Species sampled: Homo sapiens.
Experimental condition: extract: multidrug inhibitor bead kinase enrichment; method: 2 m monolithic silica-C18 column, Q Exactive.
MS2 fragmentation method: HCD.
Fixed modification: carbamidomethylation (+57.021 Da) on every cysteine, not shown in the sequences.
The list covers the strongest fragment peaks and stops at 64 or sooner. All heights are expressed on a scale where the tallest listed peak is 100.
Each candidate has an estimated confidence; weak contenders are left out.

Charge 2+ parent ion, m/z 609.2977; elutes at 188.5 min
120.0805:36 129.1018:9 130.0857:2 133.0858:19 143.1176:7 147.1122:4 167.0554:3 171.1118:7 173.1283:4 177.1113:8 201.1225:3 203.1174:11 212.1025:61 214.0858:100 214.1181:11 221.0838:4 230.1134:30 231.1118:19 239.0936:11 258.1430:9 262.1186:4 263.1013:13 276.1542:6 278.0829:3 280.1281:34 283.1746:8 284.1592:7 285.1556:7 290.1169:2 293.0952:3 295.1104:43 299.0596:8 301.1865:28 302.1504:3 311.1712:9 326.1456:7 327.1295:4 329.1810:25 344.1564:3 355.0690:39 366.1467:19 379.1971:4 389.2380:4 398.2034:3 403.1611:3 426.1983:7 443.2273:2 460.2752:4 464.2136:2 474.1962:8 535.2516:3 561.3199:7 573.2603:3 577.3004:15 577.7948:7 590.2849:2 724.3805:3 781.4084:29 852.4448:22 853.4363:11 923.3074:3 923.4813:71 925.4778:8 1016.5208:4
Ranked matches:
1. FM(ox)AAGYTAIEK (99%)
PTMs: oxidation on M2
Molecular formula: C55H84N12O17S
Calculated mass: 1216.5798 Da
Precursor error: +0.9 ppm
Intensity explained: 34%
Source protein: Ephrin type-A receptor 2 (EPHA2, P29317)
Taxon: Homo sapiens
Observed mass: 1216.581 Da
Residues whose order the peaks leave open: F1-M2
Assigned peaks: immonium F (120.0805), y_1-18 (129.1018), y_1-17 (130.0857), y_1 (147.1122), b_2-64 (231.1118), y_2-18 (258.1430), y_2 (276.1542), int(M(ox)AA) (290.1169), b_2 (295.1104), b_3-64 (302.1504), b_3 (366.1467), y_3 (389.2380), y_4 (460.2752), y_5 (561.3199), y_6 (724.3805), y_7 (781.4084), y_8 (852.4448), y_9 (923.4813)